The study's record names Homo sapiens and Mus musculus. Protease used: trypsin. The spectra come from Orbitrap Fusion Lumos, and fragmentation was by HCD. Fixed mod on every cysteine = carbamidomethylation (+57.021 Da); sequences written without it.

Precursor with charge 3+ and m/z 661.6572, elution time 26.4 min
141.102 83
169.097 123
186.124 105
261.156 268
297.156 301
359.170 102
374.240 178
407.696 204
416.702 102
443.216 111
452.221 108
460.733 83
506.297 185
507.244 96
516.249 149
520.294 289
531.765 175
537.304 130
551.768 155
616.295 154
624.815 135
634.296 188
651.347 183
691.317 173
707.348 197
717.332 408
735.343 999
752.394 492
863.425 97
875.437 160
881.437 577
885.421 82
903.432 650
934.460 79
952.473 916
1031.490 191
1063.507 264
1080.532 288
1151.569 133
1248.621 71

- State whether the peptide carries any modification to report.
  Nope.

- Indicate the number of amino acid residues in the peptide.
  It contains 17 residues.

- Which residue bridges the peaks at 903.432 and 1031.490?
  The peaks are 128.058 apart, matching glutamine (Q) with residue mass 128.059.

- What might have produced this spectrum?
  EYRGQTPAQAETNYLNK (0.99)

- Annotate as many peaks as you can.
  int(PA-CO) (141.102), int(PA) (169.097), y2 (261.156), int(PAQ) (297.156), b6-H2O++ (359.170), y3 (374.240), b7-H2O++ (407.696), b7++ (416.702), b8-H2O++ (443.216), b8++ (452.221), b9-H2O++ (507.244), b9++ (516.249), y9-H2O++ (531.765), y4 (537.304), b10++ (551.768), b11++ (616.295), y11++ (624.815), b5 (634.296), y5 (651.347), a6 (707.348), b6-H2O (717.332), b6 (735.343), y6 (752.394), y7-H2O (863.425), a8 (875.437), y7 (881.437), b8-H2O (885.421), b8 (903.432), y8-H2O (934.460), y8 (952.473), b9 (1031.490), y9-NH3 (1063.507), y9 (1080.532), y10 (1151.569), y11 (1248.621)

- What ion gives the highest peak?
  m/z 735.343, ion b6, the first 6 residues (EYRGQT), charge 1+.

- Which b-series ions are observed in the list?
  b5, b6, b7, b8, b9, b10 and b11.

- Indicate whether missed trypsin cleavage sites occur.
  Total missed: 1 (after R3).

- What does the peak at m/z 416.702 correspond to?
  Peak at m/z 416.702, assigned b7++: the first 7 residues (EYRGQTP), charge 2+.